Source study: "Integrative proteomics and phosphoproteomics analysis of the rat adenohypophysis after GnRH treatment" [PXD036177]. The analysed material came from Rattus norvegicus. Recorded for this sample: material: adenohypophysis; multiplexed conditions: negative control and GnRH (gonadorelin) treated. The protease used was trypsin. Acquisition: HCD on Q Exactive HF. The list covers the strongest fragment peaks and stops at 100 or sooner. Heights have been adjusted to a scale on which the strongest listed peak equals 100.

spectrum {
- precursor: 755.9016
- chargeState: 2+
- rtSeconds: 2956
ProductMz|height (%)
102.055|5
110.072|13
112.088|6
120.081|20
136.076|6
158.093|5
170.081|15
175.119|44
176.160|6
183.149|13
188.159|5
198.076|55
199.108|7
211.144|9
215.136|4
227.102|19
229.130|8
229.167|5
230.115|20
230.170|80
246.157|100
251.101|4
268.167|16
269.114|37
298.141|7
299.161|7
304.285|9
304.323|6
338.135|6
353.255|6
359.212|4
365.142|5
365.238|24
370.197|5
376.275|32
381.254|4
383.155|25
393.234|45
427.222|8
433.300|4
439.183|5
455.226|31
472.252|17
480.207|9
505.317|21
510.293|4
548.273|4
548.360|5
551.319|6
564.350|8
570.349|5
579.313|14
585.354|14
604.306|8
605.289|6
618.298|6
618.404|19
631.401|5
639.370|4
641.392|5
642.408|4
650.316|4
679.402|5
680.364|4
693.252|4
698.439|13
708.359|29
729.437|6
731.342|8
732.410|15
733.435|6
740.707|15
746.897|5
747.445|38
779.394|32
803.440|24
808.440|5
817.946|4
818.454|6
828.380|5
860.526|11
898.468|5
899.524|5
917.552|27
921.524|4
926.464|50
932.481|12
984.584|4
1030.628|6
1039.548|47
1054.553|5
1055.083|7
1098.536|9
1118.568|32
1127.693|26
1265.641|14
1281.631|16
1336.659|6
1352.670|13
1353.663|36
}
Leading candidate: [TMT6plex]-YWEAFLPEAR (prob. 0.99)
Formula: C70[13C]4H104N15[15N]O18; Monoisotopic mass: 1509.7819 Da; Error: +4.5 ppm; Matched intensity: 50%; Cleavages seen: 8 of 9; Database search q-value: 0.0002; Observed mass: 1509.789 Da; Order not shown by the fragments: P7-E8
Marked peaks:
y1 175.119
y2 246.157
y4 472.252
y6 732.410
y7 803.440
y8 932.481
y9 1118.568
b1 393.234
b2 579.313
b3 708.359
b4 779.394
b5 926.464
b6 1039.548
b8 1265.641
y1-NH3 158.093
y2-NH3 229.130
y4-NH3 455.226
a1 365.238
a2 551.319
a3 680.364
a5 898.468
parent-H2O^2 746.897
internal-LP-CO 183.149
internal-PE-CO 199.108
internal-LP 211.144
internal-PE 227.102
internal-PEA 298.141
immonium E 102.055
immonium R-NH3 112.088
immonium F 120.081
immonium Y 136.076
cleaved tag 230.170